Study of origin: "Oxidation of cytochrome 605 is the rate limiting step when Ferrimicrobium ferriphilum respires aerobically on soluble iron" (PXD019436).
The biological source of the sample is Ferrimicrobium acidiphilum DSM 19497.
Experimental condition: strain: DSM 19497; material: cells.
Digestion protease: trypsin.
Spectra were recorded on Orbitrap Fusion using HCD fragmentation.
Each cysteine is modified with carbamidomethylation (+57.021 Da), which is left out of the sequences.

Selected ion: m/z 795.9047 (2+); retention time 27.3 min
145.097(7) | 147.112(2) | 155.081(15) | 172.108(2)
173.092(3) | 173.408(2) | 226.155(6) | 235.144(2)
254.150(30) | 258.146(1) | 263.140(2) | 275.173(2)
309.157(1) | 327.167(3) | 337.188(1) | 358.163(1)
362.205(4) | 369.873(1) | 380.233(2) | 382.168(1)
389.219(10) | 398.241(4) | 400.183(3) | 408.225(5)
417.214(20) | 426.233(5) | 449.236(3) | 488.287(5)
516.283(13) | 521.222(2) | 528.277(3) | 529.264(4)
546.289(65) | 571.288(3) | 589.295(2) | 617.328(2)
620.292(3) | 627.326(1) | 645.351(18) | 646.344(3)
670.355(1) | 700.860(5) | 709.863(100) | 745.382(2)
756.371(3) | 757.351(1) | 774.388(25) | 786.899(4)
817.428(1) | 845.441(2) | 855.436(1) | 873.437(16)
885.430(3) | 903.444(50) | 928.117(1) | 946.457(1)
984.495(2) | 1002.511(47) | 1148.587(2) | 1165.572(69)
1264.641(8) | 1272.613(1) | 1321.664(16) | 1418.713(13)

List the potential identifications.
TAPGVYVEEVPSSQK
Confidence in the match: firm, 99%
Lower-ranked matches: n/a

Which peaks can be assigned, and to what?
147.11 is y1 | 275.17 is y2 | 362.21 is y3 | 449.24 is y4 | 546.29 is y5 | 645.35 is y6 | 903.44 is y8 | 1002.51 is y9 | 1165.57 is y10 | 1264.64 is y11 | 1321.66 is y12 | 1418.71 is y13 | 709.86 is y13(2+) | 745.38 is y14(2+) | 173.09 is b2 | 327.17 is b4 | 426.23 is b5 | 589.30 is b6 | 946.46 is b9 | 258.15 is y2-NH3 | 528.28 is y5-H2O | 529.26 is y5-NH3 | 885.43 is y8-H2O | 984.50 is y9-H2O | 700.86 is y13-H2O(2+) | 155.08 is b2-H2O | 309.16 is b4-H2O | 408.23 is b5-H2O | 571.29 is b6-H2O | 670.36 is b7-H2O | 145.10 is a2 | 398.24 is a5 | 786.90 is p-H2O(2+) | 235.14 is int(VY-CO) | 254.15 is int(PGV) | 263.14 is int(VY) | 358.16 is int(VEE) | 400.18 is int(PSSQ) | 417.21 is int(PGVY) | 516.28 is int(PGVYV) | 521.22 is int(YVEE)

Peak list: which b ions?
b2, b4, b5, b6 and b9.

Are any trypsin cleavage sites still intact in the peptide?
No missed sites.